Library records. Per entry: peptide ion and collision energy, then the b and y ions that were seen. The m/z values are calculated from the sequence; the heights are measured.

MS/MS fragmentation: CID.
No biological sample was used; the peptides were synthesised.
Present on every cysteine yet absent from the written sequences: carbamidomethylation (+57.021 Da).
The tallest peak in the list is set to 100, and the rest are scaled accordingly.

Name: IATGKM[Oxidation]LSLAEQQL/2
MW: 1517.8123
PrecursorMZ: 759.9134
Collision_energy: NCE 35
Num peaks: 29
260.160 10 y2
286.176 2 b3
343.198 1 b4
388.219 12 y3
471.293 3 b5
501.786 3 b10^2
517.262 13 y4
566.308 5 b11^2
588.299 43 y5
588.818 9 y10^2
617.329 3 y11^2
618.328 9 b6
630.337 21 b12^2
667.853 40 y12^2
694.366 100 b13^2
701.383 28 y6
703.371 13 y13^2
731.412 61 b7
788.415 27 y7
818.444 34 b8
901.499 8 y8
931.528 88 b9
1002.565 67 b10
1048.534 5 y9
1131.608 51 b11
1176.629 3 y10
1233.651 4 y11
1259.666 32 b12
1334.698 1 y12

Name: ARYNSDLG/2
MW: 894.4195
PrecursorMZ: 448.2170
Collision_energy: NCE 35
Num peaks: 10
189.123 5 y2
228.146 1 b2
354.159 5 b6^2
391.182 1 y4
410.701 100 b7^2
505.225 3 y5
592.284 3 b5
668.289 1 y6
707.311 27 b6
820.395 1 b7

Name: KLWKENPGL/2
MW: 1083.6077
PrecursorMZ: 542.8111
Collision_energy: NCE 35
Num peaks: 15
242.186 11 b2
286.176 47 y3
400.219 10 y4
422.222 1 y7^2
428.266 15 b3
448.753 5 b7^2
477.264 22 b8^2
478.764 6 y8^2
529.262 3 y5
556.361 8 b4
657.357 26 y6
685.403 7 b5
799.446 36 b6
843.436 100 y7
956.520 82 y8

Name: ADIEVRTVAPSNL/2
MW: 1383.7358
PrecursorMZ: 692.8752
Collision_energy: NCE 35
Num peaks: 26
246.145 3 y2
300.155 3 b3
333.177 2 y3
342.687 2 b6^2
393.211 2 b7^2
429.198 3 b4
430.230 60 y4
478.264 1 b9^2
501.267 24 y5
526.790 2 b10^2
528.266 4 b5
543.301 2 y10^2
570.306 3 b11^2
599.843 3 y11^2
600.335 6 y6
627.328 13 b12^2
657.357 6 y12^2
684.367 14 b6
701.383 2 y7
785.415 3 b7
857.484 6 y8
884.484 31 b8
955.521 100 b9
956.552 42 y9
1085.595 1 y10
1139.605 2 b11

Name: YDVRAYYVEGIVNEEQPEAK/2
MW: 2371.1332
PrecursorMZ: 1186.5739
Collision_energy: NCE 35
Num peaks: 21
444.245 6 y4
572.304 2 y5
701.346 2 y6
768.367 1 b6
931.431 2 b7
944.432 4 y8
997.995 1 y17^2
1030.499 3 b8
1043.500 4 y9
1047.529 100 y18^2
1159.542 7 b9
1213.606 6 y11
1329.647 5 b11
1342.649 3 y12
1428.716 4 b12
1441.717 2 y13
1542.759 1 b13
1604.780 2 y14
1671.801 2 b14
1800.844 4 b15
1928.902 6 b16

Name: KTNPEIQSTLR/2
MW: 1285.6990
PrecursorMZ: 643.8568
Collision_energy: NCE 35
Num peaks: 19
230.150 3 b2
288.203 2 y2
344.193 5 b3
389.251 2 y3
472.264 19 y8^2
476.283 10 y4
529.285 7 y9^2
570.288 3 b5
579.809 2 y10^2
604.341 18 y5
683.372 3 b6
717.425 17 y6
811.431 2 b7
846.468 5 y7
943.521 100 y8
999.511 1 b9
1057.564 46 y9
1112.595 3 b10
1158.611 47 y10